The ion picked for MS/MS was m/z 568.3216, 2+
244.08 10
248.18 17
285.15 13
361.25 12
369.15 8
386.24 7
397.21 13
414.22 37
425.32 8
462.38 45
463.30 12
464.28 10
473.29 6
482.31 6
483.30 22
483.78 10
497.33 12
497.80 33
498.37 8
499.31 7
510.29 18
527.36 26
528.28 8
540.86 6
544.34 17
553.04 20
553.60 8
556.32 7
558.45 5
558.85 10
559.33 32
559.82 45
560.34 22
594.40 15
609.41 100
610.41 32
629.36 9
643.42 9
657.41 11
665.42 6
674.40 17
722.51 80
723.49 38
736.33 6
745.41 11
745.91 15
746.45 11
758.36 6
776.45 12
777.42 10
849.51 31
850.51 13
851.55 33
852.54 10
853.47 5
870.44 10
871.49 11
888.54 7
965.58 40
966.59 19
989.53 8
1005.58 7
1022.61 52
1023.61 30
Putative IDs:
- IGNELFTITK (99%)
Modifications: none; Elemental formula: C52H86N12O16; Calculated monoisotopic mass: 1134.6285 Da; From protein: ATP synthase subunit delta (atpH, B7GTZ0); Organism: Bifidobacterium longum; Measured neutral mass: 1134.629 Da; Order taken from the database: none
Labelled peaks: 248.18 (y2+), 285.15 (b3+), 361.25 (y3+), 386.24 (a4+), 397.21 (b4-NH3+), 414.22 (b4+), 462.38 (y4+), 463.30 (y4+ 13C), 483.30 (y8++), 510.29 (b5-NH3+), 527.36 (b5+), 528.28 (b5+ 13C), 559.33 (precursor-H2O++), 609.41 (y5+), 610.41 (y5+ 13C), 657.41 (b6-NH3+), 674.40 (b6+), 722.51 (y6+), 723.49 (y6+ 13C), 758.36 (b7-NH3+), 851.55 (y7+), 852.54 (y7+ 13C), 870.44 (b8-H2O+), 871.49 (b8-NH3+), 888.54 (b8+), 965.58 (y8+), 966.59 (y8+ 13C), 989.53 (b9+), 1005.58 (y9-NH3+), 1022.61 (y9+), 1023.61 (y9+ 13C)

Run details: Species listed for the study: Bifidobacterium longum subsp. infantis and Bifidobacterium longum subsp. infantis ATCC 15697 = JCM 1222 = DSM 20088. Recorded for this sample: strain: ATCC 15697 (UMA 272); material: cells; medium: modified MRS with L-cysteine 0.03% only; time: mid-exponential phase. Cleavage enzyme: trypsin. The mass spectrometer used for acquisition was Orbitrap Fusion. Fragment masses are of low resolution, good to about 0.5 m/z.